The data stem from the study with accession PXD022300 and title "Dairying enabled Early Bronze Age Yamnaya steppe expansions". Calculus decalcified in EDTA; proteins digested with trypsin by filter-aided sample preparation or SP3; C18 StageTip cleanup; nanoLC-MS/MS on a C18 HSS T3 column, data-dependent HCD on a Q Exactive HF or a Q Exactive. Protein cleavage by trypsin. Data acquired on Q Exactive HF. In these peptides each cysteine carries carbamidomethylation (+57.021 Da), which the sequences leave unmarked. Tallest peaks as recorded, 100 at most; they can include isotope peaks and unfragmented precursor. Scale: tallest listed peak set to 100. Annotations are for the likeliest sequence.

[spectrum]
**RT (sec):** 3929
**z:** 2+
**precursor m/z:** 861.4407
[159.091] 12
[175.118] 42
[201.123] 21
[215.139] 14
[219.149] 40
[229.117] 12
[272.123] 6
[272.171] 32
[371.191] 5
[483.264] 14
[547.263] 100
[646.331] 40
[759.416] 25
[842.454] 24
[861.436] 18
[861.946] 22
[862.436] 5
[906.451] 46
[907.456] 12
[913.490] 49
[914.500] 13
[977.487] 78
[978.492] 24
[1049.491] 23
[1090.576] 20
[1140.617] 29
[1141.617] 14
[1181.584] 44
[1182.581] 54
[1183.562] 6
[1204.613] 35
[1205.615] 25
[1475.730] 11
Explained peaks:
175.12 → y1 +R
272.17 → y2 +P
547.26 → y5 +GAM(ox)
646.33 → y6 +V
759.42 → y7 +L
906.45 → y8 +M(ox)
977.49 → y9 +A
1090.58 → y10 +L
1204.61 → y11 +N
1475.73 → y14 +DGV
483.26 → y5-CH4SO
842.45 → y8-CH4SO
913.49 → y9-CH4SO
1140.62 → y11-CH4SO
219.15 → a2
861.44 → precursor^2
272.12 → internal DGV
907.46 → y8 13C
914.50 → y9-CH4SO 13C
978.49 → y9 13C
1141.62 → y11-CH4SO 13C
1205.62 → y11 13C
ID: VFDGVNLAM(ox)LVGAM(ox)PR
ID confidence: 99%
Other candidates: none found
Modifications: oxidation on M9 and oxidation on M14
Elemental formula: C75H124N20O22S2
Error: +1.6 ppm
Bonds covered: 10 of 15
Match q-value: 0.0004
Observed mass: 1720.867 Da
Residues the ladder does not order: V1-F2, D3-V5, G12-M14